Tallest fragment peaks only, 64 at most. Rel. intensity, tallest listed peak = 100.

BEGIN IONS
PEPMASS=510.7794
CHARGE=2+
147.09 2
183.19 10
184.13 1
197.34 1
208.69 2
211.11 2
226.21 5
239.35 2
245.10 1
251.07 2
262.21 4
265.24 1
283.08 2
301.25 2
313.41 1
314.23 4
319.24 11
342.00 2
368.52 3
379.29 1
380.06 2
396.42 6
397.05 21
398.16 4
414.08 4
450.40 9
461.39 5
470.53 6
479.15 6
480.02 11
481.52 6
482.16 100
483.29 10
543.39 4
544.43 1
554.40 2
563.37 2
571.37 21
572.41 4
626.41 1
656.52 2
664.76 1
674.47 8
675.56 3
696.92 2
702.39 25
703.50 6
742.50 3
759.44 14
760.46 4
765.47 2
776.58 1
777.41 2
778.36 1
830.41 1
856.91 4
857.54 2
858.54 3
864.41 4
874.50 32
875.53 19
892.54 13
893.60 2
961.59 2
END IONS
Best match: RVTTLMGDK
ID confidence: almost certain
Modified residues: none
Chemical formula: C42H77N13O14S
Share of listed intensity explained: 39%
From protein: DNA topoisomerase 4 subunit B (parE, Q59192)
Measured neutral mass: 1019.544 Da
Residues the ladder does not order: T3-L5
Fragment annotation:
262.21,y2
319.24,y3
450.40,y4
765.47,y7
864.41,y8
571.37,b5
702.39,b6
759.44,b7
874.50,b8
554.40,b5-NH3
742.50,b7-NH3
543.39,a5
674.47,a6
572.41,b5 isotope
703.50,b6 isotope
760.46,b7 isotope
875.53,b8 isotope

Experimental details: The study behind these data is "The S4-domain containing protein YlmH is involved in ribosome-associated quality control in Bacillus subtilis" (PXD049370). Taxonomy: Bacillus subtilis subsp. subtilis str. 168. Conditions of this sample: strain: 168; material: cells; medium: LB; extract: anti-FLAG affinity pull-down, in-gel tryptic digest. Protein digestion was performed with trypsin. The mass spectrometer used for acquisition was Q Exactive Plus. The fragment scans are low resolution (about ±0.5 m/z).